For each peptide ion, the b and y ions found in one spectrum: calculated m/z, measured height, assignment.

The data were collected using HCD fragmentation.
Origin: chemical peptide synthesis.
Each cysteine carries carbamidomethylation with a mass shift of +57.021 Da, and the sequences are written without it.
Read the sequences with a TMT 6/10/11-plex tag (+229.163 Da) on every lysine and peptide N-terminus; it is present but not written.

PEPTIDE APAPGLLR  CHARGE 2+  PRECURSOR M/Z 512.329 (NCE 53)
175.119 100 y1
278.184 1 y5^2+
288.203 12 y2
301.207 89 b1
398.260 22 b2
401.287 4 y3
458.309 8 y4
469.297 65 b3
555.361 20 y5
566.350 4 b4
623.371 39 b5
626.398 5 y6
723.451 13 y7
736.456 2 b6

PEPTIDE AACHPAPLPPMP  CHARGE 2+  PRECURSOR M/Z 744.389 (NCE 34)
116.071 3 y1
247.111 4 y2
301.207 1 b1
344.164 12 y3
372.244 2 b2
419.216 49 b6^2+
441.217 100 y4
467.742 5 b7^2+
524.284 41 b8^2+
532.275 10 b3
572.810 12 b9^2+
621.337 4 b10^2+
651.353 3 y6
669.334 38 b4
686.857 11 b11^2+
766.387 4 b5
819.443 1 y8
837.424 26 b6
934.477 2 b7
1047.561 35 b8

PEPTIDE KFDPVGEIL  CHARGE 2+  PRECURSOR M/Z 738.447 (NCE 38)
132.102 4 y1
245.186 15 y2
473.792 27 b4^2+
523.326 35 b5^2+
551.837 35 b6^2+
587.428 8 b1
616.358 100 b7^2+
672.900 12 b8^2+
849.523 23 b3
1231.709 8 b7

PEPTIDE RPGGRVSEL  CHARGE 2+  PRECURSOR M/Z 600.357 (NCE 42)
132.102 5 y1
261.145 2 y2
348.177 2 y3
377.238 17 b5^2+
386.271 43 b1
407.725 3 y8^2+
426.772 3 b6^2+
470.288 6 b7^2+
534.809 30 b8^2+
597.367 5 b4
660.367 3 y6
717.389 4 y7
814.442 100 y8

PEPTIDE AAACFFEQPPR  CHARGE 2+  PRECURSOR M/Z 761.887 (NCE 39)
175.119 41 y1
272.172 17 y2
301.207 100 b1
369.224 88 y3
372.244 72 b2
443.282 42 b3
497.283 66 y4
603.312 47 b4
626.326 7 y5
750.381 43 b5
773.394 8 y6
897.449 20 b6
920.462 8 y7
1026.492 26 b7
1080.493 8 y8
1151.530 11 y9
1154.550 14 b8
1222.567 16 y10

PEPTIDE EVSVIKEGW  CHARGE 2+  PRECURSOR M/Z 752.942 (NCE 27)
359.213 64 b1
458.281 47 b2
545.313 24 b3
557.865 54 b6^2+
622.387 100 b7^2+
644.382 43 b4
650.897 49 b8^2+
748.419 46 y4
757.466 39 b5
861.503 45 y5
960.572 23 y6
1047.604 53 y7
1146.672 44 y8

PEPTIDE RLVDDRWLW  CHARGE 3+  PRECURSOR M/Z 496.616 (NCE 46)
193.639 39 b1^2+
205.097 31 y1
250.181 13 b2^2+
318.181 10 y2
357.229 55 b4^2+
386.271 22 b1
414.742 100 b5^2+
660.362 12 y4
713.451 25 b4
775.389 22 y5
828.478 50 b5
890.416 16 y6
1102.568 7 y8

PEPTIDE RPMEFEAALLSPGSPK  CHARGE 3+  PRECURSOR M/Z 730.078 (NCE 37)
237.168 6 y2^2+
280.684 2 y3^2+
357.721 13 y5^2+
372.207 3 b4^2+
376.276 31 y1
386.271 6 b1
401.237 3 y6^2+
445.741 2 b5^2+
473.328 77 y2
510.263 29 b6^2+
545.781 47 b7^2+
560.361 16 y3
581.300 100 b8^2+
617.382 30 y4
637.842 46 b9^2+
694.384 8 b10^2+
714.435 69 y5
743.407 5 b4
801.467 27 y6
890.476 1 b5
914.551 6 y7
1019.518 7 b6
1027.635 1 y8
1090.555 7 b7
1161.592 25 b8
1274.677 14 b9
1387.760 3 b10
1474.793 2 b11

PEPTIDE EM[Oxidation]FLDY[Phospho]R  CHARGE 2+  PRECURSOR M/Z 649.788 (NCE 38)
175.119 10 y1
359.213 13 b1
418.149 100 y2
506.248 3 b2
533.176 3 y3
646.260 2 y4
653.317 4 b3
766.401 2 b4
793.328 4 y5
881.428 9 b5

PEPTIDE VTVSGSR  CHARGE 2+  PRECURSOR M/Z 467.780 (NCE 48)
175.119 100 y1
319.172 7 y3
329.239 30 b1
406.204 11 y4
430.286 48 b2
529.355 13 b3
606.321 14 y6
616.387 10 b4
673.408 13 b5

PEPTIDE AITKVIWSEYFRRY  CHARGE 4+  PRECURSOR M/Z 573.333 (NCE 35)
182.081 12 y1
301.207 12 b1
321.180 18 y4^2+
338.182 7 y2
402.711 86 y5^2+
414.291 10 b2
436.802 58 b4^2+
486.336 96 b5^2+
542.878 100 b6^2+
603.788 6 y8^2+
635.918 19 b7^2+
651.717 19 b12^3+
664.042 12 y13^3+
679.434 18 b8^2+
743.955 26 b9^2+

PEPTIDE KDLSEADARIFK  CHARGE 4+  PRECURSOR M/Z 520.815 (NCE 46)
294.218 6 b1^2+
351.731 78 b2^2+
376.276 36 y1
396.768 2 y4^2+
408.273 12 b3^2+
432.287 100 y5^2+
451.789 17 b4^2+
482.277 3 b9^3+
516.310 29 b5^2+
523.344 59 y2
525.319 4 y7^2+
551.829 12 b6^2+
609.343 57 b7^2+
633.356 2 y9^2+
636.428 28 y3
644.861 6 b8^2+
689.898 7 y10^2+
702.455 5 b2
863.566 3 y5
1031.614 2 b5
1217.678 1 b7

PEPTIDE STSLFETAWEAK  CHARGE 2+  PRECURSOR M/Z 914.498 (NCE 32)
317.202 39 b1
376.276 74 y1
418.250 30 b2
447.313 100 y2
505.282 43 b3
576.355 52 y3
618.366 59 b4
762.435 51 y4
765.434 42 b5
833.472 28 y5
894.477 53 b6
934.520 45 y6
995.525 32 b7
1063.562 24 y7
1066.562 34 b8
1210.631 26 y8
1252.641 12 b9
1323.715 9 y9
1381.684 15 b10
1410.747 5 y10